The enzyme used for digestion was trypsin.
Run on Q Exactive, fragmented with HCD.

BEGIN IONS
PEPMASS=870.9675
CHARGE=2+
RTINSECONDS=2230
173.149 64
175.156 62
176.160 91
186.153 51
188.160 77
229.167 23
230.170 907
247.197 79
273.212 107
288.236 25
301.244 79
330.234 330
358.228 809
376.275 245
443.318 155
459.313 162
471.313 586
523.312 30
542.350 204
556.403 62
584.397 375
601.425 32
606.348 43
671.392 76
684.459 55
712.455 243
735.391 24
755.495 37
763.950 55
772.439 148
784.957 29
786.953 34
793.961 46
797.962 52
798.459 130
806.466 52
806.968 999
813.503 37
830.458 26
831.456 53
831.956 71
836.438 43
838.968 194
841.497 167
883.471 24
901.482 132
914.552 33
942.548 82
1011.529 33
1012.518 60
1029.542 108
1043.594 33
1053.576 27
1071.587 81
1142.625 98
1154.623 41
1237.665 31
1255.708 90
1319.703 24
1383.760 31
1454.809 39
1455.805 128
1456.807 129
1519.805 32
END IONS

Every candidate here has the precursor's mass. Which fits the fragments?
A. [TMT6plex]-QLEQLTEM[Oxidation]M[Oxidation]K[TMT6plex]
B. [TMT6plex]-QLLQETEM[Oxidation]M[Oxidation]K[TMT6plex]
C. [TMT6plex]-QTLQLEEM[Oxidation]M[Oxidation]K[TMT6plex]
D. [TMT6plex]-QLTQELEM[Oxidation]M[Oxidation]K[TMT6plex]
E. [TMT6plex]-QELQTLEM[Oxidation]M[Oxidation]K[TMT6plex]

Candidate B.

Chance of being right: 0.99
Interpreted peaks: {"y1": 376.275, "y2": 523.312, "b1": 358.228, "b2": 471.313, "b3": 584.397, "b4": 712.455, "b5": 841.497, "b6": 942.548, "b7": 1071.587, "y2-64": 459.313, "y3-64": 606.348, "y4-64": 735.391, "y5-64": 836.438, "y9-64": 1319.703, "b7-18": 1053.576, "b8-64": 1154.623, "a1": 330.234, "a2": 443.318, "a3": 556.403, "a4": 684.459, "a5": 813.503, "a6": 914.552, "a7": 1043.594, "p-64(2+)": 838.968, "cleaved tag": 230.170}